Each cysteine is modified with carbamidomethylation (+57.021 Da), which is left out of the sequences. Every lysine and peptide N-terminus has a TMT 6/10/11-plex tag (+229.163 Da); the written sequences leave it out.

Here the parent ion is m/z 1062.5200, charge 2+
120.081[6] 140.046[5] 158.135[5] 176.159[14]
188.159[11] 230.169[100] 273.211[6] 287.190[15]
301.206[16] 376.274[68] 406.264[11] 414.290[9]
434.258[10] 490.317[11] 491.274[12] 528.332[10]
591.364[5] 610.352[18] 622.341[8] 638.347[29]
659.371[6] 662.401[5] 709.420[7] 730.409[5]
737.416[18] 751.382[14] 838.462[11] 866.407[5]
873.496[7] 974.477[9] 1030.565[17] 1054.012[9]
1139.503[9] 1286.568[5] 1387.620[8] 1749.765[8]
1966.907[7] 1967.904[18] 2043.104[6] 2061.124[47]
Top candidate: GFGFVTFGSEDEMDK
Confidence: near certain, 99%
PTMs: only the fixed ones | Molecular formula: C90[13C]8H144N18[15N]2O30S | Monoisotopic mass: 2123.0287 Da | Mass error: -1.5 ppm | Cleavages seen: 11 of 14 | Source protein: RRM domain-containing protein (NEMVEDRAFT_v1g246169, A7SMA3) | Taxon: Nematostella vectensis | Precursor neutral mass: 2123.025 Da | Residues the ladder does not order: G8-E10, M13-D14
Matched peaks:
- immonium F, 120.081
- cleaved tag, 230.169
- b1, 287.190
- y1, 376.274
- a2, 406.264
- b2, 434.258
- b3, 491.274
- a4, 610.352
- y3, 622.341
- b4, 638.347
- a5, 709.420
- b5, 737.416
- y4, 751.382
- b6, 838.462
- y5, 866.407
- precursor-NH3++, 1054.012
- y8, 1139.503
- y9, 1286.568
- y10, 1387.620

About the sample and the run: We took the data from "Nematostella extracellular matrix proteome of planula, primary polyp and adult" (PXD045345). Source species: Nematostella vectensis. Recorded for this sample: material: decellularized mesoglea (extracellular matrix). Digest: trypsin. Spectra from Q Exactive.